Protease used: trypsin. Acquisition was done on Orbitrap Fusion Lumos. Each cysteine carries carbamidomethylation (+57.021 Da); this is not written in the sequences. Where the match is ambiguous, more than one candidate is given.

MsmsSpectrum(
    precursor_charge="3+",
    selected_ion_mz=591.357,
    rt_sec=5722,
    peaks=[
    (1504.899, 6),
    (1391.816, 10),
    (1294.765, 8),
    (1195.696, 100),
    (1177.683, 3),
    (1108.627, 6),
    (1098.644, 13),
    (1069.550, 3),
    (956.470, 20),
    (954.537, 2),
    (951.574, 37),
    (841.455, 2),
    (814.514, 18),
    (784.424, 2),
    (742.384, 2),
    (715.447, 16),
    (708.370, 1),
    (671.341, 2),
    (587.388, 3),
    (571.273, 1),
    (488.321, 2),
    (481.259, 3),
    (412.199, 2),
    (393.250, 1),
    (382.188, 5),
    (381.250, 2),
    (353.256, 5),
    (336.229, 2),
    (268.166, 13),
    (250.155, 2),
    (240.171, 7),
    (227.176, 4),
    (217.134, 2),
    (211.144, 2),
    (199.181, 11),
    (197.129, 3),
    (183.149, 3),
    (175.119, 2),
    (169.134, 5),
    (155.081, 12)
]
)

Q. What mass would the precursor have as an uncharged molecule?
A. That works out to 1771.049 Da: (m/z − 1.00728) × 3.

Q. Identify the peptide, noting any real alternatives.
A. GPILPVPFHVQVTVIR, probability 99%

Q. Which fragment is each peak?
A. 155.081 b2; 169.134 int(PV-CO); 175.119 y1; 183.149 int(PI-CO); 197.129 int(PV); 199.181 int(IL-CO); 211.144 int(PI); 227.176 int(IL); 240.171 a3; 250.155 b3-H2O; 268.166 b3; 353.256 a4; 381.250 b4; 382.188 int(PFH); 481.259 int(VPFH); 488.321 y4; 587.388 y5; 715.447 y6; 814.514 y7; 951.574 y8; 1098.644 y9; 1177.683 y10-H2O; 1195.696 y10; 1294.765 y11; 1391.816 y12; 1504.899 y13